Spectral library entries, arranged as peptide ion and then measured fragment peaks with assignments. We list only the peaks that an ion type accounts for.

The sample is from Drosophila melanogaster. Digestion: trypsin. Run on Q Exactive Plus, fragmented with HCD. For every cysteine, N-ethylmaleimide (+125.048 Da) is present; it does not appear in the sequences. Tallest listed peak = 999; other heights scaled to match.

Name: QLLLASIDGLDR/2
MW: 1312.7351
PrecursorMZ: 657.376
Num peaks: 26
101.0714 189 a1
157.1339 124 internal-LA-CO
173.1285 105 internal-SI-CO
175.1191 538 y1
185.1287 107 internal-LA
199.1808 253 internal-LL-CO
201.1237 159 internal-SI
214.1551 562 a2
224.1391 229 b2-H2O
225.1233 104 b2-NH3
227.1760 165 internal-LL
242.1500 500 b2
337.2238 187 b3-H2O
338.2077 296 b3-NH3
355.2341 497 b3
386.2081 128 y3-NH3
451.2923 157 b4-NH3
460.2516 338 y4
575.2803 176 y5
648.3704 668 precursor-H2O²⁺
688.3618 182 y6
775.3949 679 y7
846.4321 999 y8
893.5104 169 b9-H2O
959.5167 612 y9
1072.6000 637 y10
Match confidence: 0.99

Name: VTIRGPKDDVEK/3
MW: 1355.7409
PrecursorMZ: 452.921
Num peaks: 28
101.1077 45 imm K
102.0555 135 imm E
112.0874 46 imm R-NH3
129.1025 622 y1-H2O
130.0865 387 y1-NH3
147.1130 500 y1
173.1288 225 a2
183.1127 58 b2-H2O
201.1236 190 b2
229.1185 48 internal-VE
258.1454 110 y2-H2O
276.1552 72 y2
375.2247 66 y3
419.8974 50 y11³⁺
434.2555 49 b8²⁺
446.9157 70 precursor-H2O³⁺
447.2498 80 precursor-NH3³⁺
490.2504 78 y4
491.7701 130 b9²⁺
541.3027 53 b10²⁺
570.3095 65 y10-NH3²⁺
578.8194 392 y10²⁺
605.2770 70 y5
605.8248 65 b11²⁺
620.3365 81 y11-H2O²⁺
620.8373 99 y11-H2O²⁺ isotope
629.3438 999 y11²⁺
982.5276 92 b9
Match confidence: 0.99

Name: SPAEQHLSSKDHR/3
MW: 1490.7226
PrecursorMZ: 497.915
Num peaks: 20
110.0717 88 imm H
157.0974 547 a2
175.1190 357 y1
185.0921 322 b2
256.1290 206 b3
312.1777 999 y2
418.1933 101 internal-SSKD
421.7272 133 y7²⁺
436.5536 93 y11³⁺
468.9042 936 y12³⁺
490.2576 177 y8²⁺
491.9110 314 precursor-H2O³⁺
545.7789 105 y9-NH3²⁺
590.7841 153 b11²⁺
618.8071 200 y10²⁺
619.3094 209 y10²⁺ isotope
654.3267 927 y11²⁺
729.3642 277 y6
763.3769 112 b7
842.4475 122 y7
Match confidence: 0.99

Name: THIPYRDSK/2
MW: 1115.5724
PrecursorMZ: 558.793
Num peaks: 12
84.0814 171 imm K-NH3
86.0972 82 imm L/I
110.0717 100 imm H
129.1024 225 y1-H2O
136.0752 67 imm Y
147.1131 70 y1
221.1034 55 b2-H2O
234.1444 96 y2
239.1140 999 b2
352.1980 427 b3
765.3881 884 y6
878.4711 309 y7
Match confidence: 0.98

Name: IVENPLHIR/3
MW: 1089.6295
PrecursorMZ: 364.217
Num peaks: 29
84.0451 48 imm E-H2O
86.0971 999 imm L/I
87.0559 28 imm N
102.0554 41 imm E
110.0717 86 imm H
175.1191 91 y1
183.1494 50 internal-PL-CO
185.1649 194 a2
201.1234 72 internal-VE-CO
211.1442 31 internal-PL
213.1348 19 y3²⁺
213.1598 39 b2
226.0822 52 internal-EN-H2O
229.1184 77 internal-VE
244.0928 44 internal-EN
270.1922 36 y2-H2O
288.2040 49 y2
318.2032 169 y5²⁺
343.1610 18 internal-VEN
366.7115 36 y6-NH3²⁺
375.2234 50 y6²⁺
425.2620 143 y3
430.7409 94 y7-H2O²⁺
439.7457 45 y7²⁺
489.2803 56 y8²⁺
538.3469 44 y4
635.3991 209 y5
749.4420 77 y6
878.4864 23 y7
Match confidence: 0.99